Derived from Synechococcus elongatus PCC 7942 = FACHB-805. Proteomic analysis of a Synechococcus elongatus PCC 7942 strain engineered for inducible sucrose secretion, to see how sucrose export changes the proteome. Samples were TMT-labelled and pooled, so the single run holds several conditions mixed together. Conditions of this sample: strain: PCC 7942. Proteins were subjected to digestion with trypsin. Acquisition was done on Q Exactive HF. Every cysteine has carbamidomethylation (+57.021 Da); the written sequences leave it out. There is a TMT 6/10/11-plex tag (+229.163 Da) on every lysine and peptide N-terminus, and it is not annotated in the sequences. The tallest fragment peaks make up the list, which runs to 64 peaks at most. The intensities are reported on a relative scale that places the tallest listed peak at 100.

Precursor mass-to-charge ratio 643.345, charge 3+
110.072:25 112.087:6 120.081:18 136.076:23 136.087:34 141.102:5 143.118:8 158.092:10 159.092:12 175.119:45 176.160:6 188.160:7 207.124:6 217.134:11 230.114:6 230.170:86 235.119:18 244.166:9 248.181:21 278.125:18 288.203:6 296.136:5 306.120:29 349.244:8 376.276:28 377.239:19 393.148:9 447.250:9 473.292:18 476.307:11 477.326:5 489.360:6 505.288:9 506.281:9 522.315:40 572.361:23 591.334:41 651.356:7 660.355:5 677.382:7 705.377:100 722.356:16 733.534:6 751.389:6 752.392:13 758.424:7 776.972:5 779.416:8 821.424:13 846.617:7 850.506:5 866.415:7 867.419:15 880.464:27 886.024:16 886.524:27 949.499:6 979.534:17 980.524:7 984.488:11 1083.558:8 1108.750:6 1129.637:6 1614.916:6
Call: FVDNPFVTQEPHIR, probability 0.99
Molecular formula: C86[13C]4H135N22[15N]O24
Calculated monoisotopic mass: 1927.0155 Da
Matched intensity: 49%
Bond coverage: 11 of 13
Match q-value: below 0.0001
Residues the ladder does not order: P5-F6, P11-H12
Fragment annotation:
ion	m/z
imm H	110.072
imm R-NH3	112.087
imm F	120.081
y1-NH3	158.092
y1	175.119
whole tag	230.170
y2	288.203
a1	349.244
b1	377.239
b2	476.307
y4-NH3	505.288
y4	522.315
b3	591.334
y5	651.356
a4	677.382
b4	705.377
y6	779.416
y7	880.464
b6	949.499
y8	979.534
Looks chimeric with: FESEVYVLKK (3+), giving y1 376.276, b2 506.281, b4 722.356, y2 733.534, b5 821.424, y3 846.617, b6 984.488, b7 1083.558, y5 1108.750